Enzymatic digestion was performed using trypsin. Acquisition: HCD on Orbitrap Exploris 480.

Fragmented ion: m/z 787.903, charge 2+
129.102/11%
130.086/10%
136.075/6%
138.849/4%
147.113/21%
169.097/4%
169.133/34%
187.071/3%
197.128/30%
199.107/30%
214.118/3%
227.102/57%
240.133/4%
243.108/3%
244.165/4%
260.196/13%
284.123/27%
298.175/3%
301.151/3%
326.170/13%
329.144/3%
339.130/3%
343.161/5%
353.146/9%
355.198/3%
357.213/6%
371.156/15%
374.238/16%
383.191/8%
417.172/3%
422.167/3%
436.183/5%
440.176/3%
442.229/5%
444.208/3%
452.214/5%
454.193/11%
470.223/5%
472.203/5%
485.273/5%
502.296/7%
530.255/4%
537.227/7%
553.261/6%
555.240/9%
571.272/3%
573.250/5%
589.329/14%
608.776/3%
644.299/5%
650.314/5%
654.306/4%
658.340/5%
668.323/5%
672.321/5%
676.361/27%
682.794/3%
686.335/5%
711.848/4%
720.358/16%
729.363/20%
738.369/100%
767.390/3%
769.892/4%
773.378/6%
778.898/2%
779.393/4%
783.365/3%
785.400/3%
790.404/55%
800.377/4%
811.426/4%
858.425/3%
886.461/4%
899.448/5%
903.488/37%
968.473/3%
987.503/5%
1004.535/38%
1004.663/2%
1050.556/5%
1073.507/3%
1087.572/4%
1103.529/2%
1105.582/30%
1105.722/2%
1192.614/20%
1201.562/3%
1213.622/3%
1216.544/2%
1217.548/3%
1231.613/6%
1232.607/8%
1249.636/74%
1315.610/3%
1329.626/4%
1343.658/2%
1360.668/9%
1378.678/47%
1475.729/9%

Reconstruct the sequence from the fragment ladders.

The precursor has m/z 787.903 and charge 2+, which gives a neutral mass of 1573.791 Da.

y series (read from the C-terminus; start 19.018, water plus a proton):
y1 147.113: +128.095 = K
y2 260.196: +113.083 = L/I
y3 374.238: +114.042 = N
y4 502.296: +128.058 = Q
y5 589.329: +87.033 = S
y6 676.361: +87.032 = S
y7 790.404: +114.043 = N
y8 903.488: +113.084 = L/I
y9 1004.535: +101.047 = T
y10 1105.582: +101.047 = T
y11 1192.614: +87.032 = S
y12 1249.636: +57.022 = G
y13 1378.678: +129.042 = E
y14 1475.729: +97.051 = P
The last y ion falls 99.07 short of MH+, which corresponds to V

Here is the b series, read from the N-terminus and starting from a proton (1.007):
b2 197.128: +196.121 = a gap (could be P + V, in either order)
b3 326.170: +129.042 = E
b4 383.191: +57.021 = G
b5 470.223: +87.032 = S
b6 571.272: +101.049 = T
b7 672.321: +101.049 = T
b8 785.400: +113.079 = L/I
b9 899.448: +114.048 = N
b11 1073.507: +174.059 = a mass that would fit S + S
b12 1201.562: +128.055 = Q
b13 1315.610: +114.048 = N
From the last b ion up to MH+ less water: 241.18 = a gap (could be K + L/I, in either order)

The spectrum matches VPEGSTTLNSSQNLK, whose calculated mass is 1573.795 Da. Telling L from I takes more than these masses.

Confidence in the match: 0.99
What each peak is: 129.102 is y1-H2O | 130.086 is y1-NH3 | 147.113 is y1 | 169.133 is a2 | 187.071 is EG internal | 197.128 is b2 | 199.107 is PE-CO internal | 227.102 is PE internal | 243.108 is QN internal | 260.196 is y2 | 284.123 is PEG internal | 298.175 is a3 | 326.170 is b3 | 355.198 is a4 | 357.213 is y3-NH3 | 371.156 is PEGS internal | 374.238 is y3 | 383.191 is b4 | 417.172 is NSSQ internal | 442.229 is a5 | 452.214 is b5-H2O | 470.223 is b5 | 472.203 is PEGST internal | 485.273 is y4-NH3 | 502.296 is y4 | 553.261 is b6-H2O | 571.272 is b6 | 573.250 is PEGSTT internal | 589.329 is y5 | 654.306 is b7-H2O | 672.321 is b7 | 676.361 is y6 | 729.363 is y14-H2O++ | 738.369 is y14++ | 767.390 is b8-H2O | 773.378 is y7-NH3 | 778.898 is prec-H2O++ | 779.393 is prec-NH3++ | 785.400 is b8 | 790.404 is y7 | 886.461 is y8-NH3 | 899.448 is b9 | 903.488 is y8 | 968.473 is b10-H2O | 987.503 is y9-NH3 | 1004.535 is y9 | 1073.507 is b11 | 1087.572 is y10-H2O | 1105.582 is y10 | 1192.614 is y11 | 1201.562 is b12 | 1232.607 is y12-NH3 | 1249.636 is y12 | 1315.610 is b13 | 1360.668 is y13-H2O | 1378.678 is y13 | 1475.729 is y14